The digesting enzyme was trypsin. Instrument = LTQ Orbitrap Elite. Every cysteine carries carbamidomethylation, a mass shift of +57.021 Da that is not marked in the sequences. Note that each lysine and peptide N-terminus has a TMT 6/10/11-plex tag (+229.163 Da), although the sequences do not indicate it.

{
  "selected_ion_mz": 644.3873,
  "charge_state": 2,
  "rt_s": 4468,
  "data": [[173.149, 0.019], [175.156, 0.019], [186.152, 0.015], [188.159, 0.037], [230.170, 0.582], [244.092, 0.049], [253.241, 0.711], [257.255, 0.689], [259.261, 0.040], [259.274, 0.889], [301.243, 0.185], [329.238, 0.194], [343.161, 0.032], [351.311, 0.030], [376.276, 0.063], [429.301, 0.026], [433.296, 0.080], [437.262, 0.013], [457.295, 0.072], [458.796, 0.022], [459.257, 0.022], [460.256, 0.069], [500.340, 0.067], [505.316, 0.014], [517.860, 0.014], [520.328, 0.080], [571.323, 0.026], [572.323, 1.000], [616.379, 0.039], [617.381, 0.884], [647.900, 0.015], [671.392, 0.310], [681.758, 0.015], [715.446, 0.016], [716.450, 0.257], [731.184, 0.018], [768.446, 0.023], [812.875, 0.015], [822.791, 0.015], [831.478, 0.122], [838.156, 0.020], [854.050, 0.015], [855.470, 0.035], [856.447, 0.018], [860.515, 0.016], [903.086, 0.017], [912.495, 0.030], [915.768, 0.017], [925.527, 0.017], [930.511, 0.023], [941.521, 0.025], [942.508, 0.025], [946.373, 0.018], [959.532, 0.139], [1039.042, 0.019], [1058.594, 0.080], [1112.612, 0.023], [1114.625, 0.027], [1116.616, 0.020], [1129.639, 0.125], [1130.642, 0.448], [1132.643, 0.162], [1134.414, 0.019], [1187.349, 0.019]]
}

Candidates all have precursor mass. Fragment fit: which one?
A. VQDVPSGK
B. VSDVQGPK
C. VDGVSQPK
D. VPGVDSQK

Result: A, VQDVPSGK. How many b and y ions match? 14 for A, 4 for B, 4 for C and 4 for D.

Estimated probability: 99%
Marked peaks:
572.323 b3
617.381 y4
230.170 cleaved tag
671.392 b4
716.450 y5
329.238 b1
301.243 a1
959.532 y7
831.478 y6
433.296 y2
520.328 y3
457.295 b2
376.276 y1
244.092 int(QD)
855.470 b6
343.161 int(QDV)
912.495 b7
429.301 a2
942.508 y7-NH3
941.521 y7-H2O
768.446 b5